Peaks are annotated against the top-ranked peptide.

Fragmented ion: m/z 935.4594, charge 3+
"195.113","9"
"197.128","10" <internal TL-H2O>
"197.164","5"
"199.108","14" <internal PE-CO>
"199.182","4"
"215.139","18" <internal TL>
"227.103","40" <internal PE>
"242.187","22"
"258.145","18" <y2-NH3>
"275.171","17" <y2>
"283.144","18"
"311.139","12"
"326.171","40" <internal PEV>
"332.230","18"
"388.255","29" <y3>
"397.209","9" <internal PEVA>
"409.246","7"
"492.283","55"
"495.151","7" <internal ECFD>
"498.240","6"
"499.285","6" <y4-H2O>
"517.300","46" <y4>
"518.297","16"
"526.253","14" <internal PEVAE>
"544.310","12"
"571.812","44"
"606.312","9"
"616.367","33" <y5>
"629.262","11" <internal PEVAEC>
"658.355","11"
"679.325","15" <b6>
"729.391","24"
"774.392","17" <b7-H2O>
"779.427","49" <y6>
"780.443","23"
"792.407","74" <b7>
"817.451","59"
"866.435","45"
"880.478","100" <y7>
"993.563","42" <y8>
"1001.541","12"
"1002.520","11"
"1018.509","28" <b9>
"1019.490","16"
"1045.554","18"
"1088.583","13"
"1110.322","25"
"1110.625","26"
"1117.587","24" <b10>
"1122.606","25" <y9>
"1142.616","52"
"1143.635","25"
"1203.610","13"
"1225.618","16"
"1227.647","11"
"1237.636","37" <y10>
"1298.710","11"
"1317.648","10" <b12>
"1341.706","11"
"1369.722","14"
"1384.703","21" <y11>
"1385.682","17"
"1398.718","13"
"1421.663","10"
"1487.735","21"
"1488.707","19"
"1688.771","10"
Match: MKGNFTLPEVAECFDEITYVELQK
Conf.: 0.99
Modifications: none; Chemical formula: C126H194N28O40S2; Theoretical neutral mass: 2803.3449 Da; Error: +4.1 ppm; Explained intensity: 50%; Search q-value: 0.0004; Precursor neutral mass: 2803.356 Da

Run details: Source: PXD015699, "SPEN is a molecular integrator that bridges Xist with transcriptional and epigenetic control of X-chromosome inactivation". organism=Mus musculus. Sample conditions: material: nuclear extract; extract: GFP-trap immunoprecipitate. Enzymatic digestion was performed using trypsin. The fragmentation method was HCD, and the measurements were made on Q Exactive HF-X.